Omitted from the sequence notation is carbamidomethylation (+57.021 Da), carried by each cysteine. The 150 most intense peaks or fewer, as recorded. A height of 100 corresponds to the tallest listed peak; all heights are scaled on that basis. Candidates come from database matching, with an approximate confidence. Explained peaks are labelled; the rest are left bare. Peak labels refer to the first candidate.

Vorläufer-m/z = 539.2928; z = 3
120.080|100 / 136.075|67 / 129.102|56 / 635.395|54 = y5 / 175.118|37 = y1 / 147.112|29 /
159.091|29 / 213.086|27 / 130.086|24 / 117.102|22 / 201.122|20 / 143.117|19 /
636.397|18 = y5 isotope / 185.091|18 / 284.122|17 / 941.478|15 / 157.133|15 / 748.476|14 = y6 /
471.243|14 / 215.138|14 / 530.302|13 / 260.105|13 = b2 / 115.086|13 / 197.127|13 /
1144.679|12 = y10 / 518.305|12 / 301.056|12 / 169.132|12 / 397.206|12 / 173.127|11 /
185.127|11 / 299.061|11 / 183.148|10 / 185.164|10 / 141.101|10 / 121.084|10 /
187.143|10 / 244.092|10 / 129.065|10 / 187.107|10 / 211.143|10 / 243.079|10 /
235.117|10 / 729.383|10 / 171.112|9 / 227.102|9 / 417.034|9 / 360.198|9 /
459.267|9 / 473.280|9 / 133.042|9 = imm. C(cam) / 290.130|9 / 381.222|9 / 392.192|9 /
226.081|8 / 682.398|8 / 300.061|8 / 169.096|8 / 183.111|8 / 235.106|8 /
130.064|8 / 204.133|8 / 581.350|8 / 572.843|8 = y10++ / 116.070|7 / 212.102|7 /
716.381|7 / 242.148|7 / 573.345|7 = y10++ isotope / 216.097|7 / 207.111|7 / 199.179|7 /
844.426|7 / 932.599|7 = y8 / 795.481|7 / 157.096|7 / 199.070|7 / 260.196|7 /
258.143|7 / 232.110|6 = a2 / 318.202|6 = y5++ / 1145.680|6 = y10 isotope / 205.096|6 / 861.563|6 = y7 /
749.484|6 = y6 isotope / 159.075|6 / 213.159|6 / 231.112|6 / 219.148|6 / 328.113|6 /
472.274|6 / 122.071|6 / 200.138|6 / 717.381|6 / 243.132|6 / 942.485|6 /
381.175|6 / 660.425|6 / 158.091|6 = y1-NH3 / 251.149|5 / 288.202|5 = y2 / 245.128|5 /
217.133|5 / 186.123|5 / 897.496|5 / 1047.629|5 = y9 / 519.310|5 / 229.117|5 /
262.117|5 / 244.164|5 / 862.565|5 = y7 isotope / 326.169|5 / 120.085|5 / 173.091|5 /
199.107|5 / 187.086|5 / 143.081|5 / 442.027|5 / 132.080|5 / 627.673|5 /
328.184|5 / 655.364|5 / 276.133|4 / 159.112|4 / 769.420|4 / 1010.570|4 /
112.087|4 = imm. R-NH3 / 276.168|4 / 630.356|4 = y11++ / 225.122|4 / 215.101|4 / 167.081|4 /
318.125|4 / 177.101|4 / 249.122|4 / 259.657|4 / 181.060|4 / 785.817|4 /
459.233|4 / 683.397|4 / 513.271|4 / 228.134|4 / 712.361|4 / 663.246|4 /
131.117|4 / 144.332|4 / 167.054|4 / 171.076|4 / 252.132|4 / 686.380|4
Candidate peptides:
- VCPDPDALLPHLIR: 90%
Mods: only the fixed ones
Precursor mass error: +0.8 ppm
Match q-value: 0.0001
Protein: Si:ch211-210b2.2 (LOC115569421, A0A671THX7)
Protein positions: 512-525
Observed mass: 1614.857 Da
Residues the ladder does not order: V1-C2, P10-L12

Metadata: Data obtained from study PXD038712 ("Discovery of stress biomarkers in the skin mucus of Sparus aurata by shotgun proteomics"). Source species: Sparus aurata. Sample conditions: material: skin mucus; treatment: hypoxia. Protease for the digest: trypsin. The spectra were recorded on Q Exactive.